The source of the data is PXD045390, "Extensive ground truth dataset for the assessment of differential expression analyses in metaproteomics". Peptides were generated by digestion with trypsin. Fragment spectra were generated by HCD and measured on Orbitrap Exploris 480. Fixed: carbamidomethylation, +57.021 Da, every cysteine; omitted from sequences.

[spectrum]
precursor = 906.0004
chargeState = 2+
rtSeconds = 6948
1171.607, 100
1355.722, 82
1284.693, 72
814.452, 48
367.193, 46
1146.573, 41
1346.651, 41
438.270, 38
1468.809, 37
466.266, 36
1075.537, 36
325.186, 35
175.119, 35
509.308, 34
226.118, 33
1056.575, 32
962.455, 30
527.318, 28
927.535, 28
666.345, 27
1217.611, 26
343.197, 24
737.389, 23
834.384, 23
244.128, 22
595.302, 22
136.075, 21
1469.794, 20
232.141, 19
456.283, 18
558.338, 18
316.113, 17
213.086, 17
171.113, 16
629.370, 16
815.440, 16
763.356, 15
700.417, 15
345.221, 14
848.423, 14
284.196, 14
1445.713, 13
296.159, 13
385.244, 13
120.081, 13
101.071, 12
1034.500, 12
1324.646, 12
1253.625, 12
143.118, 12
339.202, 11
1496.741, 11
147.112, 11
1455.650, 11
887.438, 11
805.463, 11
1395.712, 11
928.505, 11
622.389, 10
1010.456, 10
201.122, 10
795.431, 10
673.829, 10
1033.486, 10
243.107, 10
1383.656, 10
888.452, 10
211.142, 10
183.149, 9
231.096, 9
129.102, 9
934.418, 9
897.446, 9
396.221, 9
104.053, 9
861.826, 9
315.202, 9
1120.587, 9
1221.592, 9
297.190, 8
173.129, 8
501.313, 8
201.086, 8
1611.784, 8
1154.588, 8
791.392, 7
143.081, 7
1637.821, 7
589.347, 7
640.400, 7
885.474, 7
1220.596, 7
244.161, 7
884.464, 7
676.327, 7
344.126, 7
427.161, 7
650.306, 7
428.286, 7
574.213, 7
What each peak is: y1 = 175.119, y2 = 232.141, y3 = 345.221, y5 = 501.313, y6 = 558.338, y7 = 629.370, y9 = 814.452, y10 = 927.535, y11 = 1056.575, y12 = 1171.607, y13 = 1284.693, y14 = 1355.722, y15 = 1468.809, b2 = 143.081, b3 = 244.128, b4 = 343.197, b5 = 456.283, b6 = 527.318, b7 = 640.400, b9 = 884.464, y12-17 = 1154.588, b3-18 = 226.118, b4-18 = 325.186, b5-18 = 438.270, b6-18 = 509.308, b7-18 = 622.389, a4 = 315.202, a5 = 428.286, int LG-28 = 143.118, int LG = 171.113, int TV-28 = 173.129, int TV = 201.122, int VLA = 284.196, int ATVL = 385.244, b9 isotope = 885.474
Peptide: AATVLAIDEINAAGGVLGR
Match confidence: secure
Close rivals: none close
Formula: C78H135N23O26 | Calculated monoisotopic mass: 1809.9949 Da | Precursor error: -4.8 ppm | Intensity explained: 49% | Bonds covered: 15 of 18 | Precursor neutral mass: 1809.986 Da | Residues the ladder does not order: N11-A12, G15-V16